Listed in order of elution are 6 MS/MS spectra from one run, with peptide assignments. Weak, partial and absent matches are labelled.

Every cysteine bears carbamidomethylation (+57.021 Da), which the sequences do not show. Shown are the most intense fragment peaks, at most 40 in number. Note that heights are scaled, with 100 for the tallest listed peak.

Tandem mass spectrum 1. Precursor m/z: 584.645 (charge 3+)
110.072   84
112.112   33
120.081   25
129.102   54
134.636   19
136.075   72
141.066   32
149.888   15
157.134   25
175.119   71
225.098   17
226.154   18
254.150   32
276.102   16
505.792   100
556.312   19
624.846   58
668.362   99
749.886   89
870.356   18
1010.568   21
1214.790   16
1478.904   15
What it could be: none found
Precursor neutral mass: 1750.913 Da

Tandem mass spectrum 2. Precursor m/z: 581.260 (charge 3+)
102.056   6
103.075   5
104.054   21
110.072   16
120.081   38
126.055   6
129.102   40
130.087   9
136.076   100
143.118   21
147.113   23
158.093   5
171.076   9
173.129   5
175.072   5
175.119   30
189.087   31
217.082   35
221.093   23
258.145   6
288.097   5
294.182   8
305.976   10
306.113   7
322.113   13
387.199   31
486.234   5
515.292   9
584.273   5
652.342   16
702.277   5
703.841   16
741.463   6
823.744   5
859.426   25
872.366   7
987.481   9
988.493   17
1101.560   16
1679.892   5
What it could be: none found
Precursor neutral mass: 1740.758 Da

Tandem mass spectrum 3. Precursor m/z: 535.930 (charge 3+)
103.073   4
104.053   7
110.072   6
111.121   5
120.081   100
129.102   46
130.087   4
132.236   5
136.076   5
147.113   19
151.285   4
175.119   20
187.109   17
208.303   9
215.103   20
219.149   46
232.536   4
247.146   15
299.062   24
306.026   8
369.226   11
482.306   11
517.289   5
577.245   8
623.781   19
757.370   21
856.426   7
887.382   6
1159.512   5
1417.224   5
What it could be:
  FVLSSGKFYGDEEK (prob. 0.90)
Bonds covered: 6 of 13
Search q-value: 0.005
Precursor neutral mass: 1604.768 Da
Identified fragments: immonium F 120.081, y1-18 129.102, y1-17 130.087, immonium Y 136.076, y1 147.113, a2 219.149, b2 247.146, y5 577.245, y11^2+ 623.781, y7 887.382, y10 1159.512

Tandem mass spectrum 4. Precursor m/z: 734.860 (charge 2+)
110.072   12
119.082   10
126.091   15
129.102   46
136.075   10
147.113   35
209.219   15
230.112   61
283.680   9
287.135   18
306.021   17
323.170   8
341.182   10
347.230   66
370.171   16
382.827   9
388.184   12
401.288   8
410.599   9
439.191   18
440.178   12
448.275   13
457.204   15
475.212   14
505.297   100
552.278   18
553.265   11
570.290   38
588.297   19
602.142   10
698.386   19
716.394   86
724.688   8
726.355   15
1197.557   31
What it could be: none found
Precursor neutral mass: 1467.705 Da

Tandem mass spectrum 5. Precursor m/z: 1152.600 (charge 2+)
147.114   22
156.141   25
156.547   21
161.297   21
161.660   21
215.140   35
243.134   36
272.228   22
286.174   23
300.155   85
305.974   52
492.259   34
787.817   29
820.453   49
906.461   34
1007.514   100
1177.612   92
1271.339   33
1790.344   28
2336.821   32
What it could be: no reliable match
Precursor neutral mass: 2303.185 Da

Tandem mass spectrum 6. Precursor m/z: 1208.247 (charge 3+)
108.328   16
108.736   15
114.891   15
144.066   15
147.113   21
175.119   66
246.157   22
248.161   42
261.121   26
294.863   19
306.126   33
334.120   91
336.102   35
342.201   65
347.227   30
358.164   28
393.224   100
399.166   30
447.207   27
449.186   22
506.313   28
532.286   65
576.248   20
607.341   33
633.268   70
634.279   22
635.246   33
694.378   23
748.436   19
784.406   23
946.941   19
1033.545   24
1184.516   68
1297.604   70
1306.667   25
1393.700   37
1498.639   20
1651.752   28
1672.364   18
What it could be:
  IIDLEEAEDEIEDIQQEITVLSQCDSPYVTK (prob. 0.90)
Bonds covered: 9 of 30
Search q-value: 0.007
Precursor neutral mass: 3621.719 Da
Identified fragments: y1 147.113, y2 248.161, b3 342.201, y3 347.227, y5 607.341, y6 694.378, b7 784.406, y10 1184.516, y11 1297.604

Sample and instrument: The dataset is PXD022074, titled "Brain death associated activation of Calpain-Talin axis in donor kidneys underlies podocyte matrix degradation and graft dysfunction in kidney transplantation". The sample under study is from Homo sapiens. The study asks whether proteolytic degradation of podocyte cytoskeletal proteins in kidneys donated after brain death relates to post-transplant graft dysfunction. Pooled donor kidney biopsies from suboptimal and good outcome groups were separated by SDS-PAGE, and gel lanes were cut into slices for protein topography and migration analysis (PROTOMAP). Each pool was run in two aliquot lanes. Experimental condition: run type: fraction series; material: kidney cortex biopsy, pooled; fraction: gel slice 13. Digestion protease: trypsin. Instrument: Q Exactive HF.